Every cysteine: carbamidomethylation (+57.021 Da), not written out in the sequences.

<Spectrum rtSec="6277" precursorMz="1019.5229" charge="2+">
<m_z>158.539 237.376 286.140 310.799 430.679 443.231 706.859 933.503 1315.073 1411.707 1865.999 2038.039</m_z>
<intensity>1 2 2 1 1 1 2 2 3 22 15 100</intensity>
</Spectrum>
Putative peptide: GDIIIDGGNTFFQDTIRR, probability 0.60
Neutral mass: 2037.031 Da
Ions assigned:
- precursor, 2038.039
- y12, 1411.707
- y16, 1865.999
- y16²⁺, 933.503
- b3, 286.140

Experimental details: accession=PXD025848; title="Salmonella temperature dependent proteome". The sample comes from Salmonella enterica subsp. enterica serovar Typhimurium str. 14028S. Conditions of this sample: strain: 14028s (NCTC 12023); genotype: wild type; material: whole cell lysate; treatment: growth temperature 20 °C; medium: LB medium. Protease: trypsin. Instrument for these spectra: Q Exactive.